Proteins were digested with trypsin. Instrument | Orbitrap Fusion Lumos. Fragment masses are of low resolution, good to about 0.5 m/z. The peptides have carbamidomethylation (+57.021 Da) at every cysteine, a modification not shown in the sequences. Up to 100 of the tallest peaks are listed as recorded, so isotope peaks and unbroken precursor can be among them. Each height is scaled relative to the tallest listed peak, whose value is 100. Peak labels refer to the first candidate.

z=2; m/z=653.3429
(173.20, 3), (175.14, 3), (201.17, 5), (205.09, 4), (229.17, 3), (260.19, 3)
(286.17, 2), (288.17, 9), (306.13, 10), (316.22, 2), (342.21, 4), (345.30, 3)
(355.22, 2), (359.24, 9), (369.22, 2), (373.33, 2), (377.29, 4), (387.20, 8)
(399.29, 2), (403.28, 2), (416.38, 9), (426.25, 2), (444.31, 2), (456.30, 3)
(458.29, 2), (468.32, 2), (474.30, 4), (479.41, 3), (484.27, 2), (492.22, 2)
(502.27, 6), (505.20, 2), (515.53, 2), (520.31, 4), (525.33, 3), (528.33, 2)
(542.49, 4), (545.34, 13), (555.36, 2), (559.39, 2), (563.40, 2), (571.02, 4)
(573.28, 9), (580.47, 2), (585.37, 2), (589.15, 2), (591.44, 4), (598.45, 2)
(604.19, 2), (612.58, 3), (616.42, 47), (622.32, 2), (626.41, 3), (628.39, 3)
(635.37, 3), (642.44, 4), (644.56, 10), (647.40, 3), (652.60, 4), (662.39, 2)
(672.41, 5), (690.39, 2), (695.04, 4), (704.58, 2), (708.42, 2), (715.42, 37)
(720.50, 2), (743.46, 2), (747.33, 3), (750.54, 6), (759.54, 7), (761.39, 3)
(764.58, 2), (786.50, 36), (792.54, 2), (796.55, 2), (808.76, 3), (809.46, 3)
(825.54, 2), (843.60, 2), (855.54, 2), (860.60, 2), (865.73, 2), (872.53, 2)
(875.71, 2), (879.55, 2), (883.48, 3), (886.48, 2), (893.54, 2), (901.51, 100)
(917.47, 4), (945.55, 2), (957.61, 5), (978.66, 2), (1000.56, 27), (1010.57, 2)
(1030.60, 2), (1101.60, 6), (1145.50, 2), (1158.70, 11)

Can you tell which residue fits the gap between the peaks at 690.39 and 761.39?
Here the gap is 71.00, a match for alanine (A) with its residue mass of 71.04.

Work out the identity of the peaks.
y(1) +R 175.14; y(3) +AV 345.30; y(4) +A 416.38; y(5) +E 545.34; y(6) +A 616.42; y(7) +V 715.42; y(8) +A 786.50; y(9) +D 901.51; y(10) +V 1000.56; y(11) +T 1101.60; y(12) +G 1158.70; b(2) +FG 205.09; b(3) +T 306.13; b(5) +VD 520.31; b(6) +A 591.44; b(7) +V 690.39; b(8) +A 761.39; y(5)-17 528.33; y(9)-18 883.48; b(3)-18 288.17; b(4)-18 387.20; b(5)-18 502.27; b(6)-18 573.28; b(7)-18 672.41; b(8)-18 743.46; b(9)-18 872.53; a(4) 377.29; prec-18(2+) 644.56

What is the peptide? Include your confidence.
FGTVDAVAEAAVR [firm, 99%]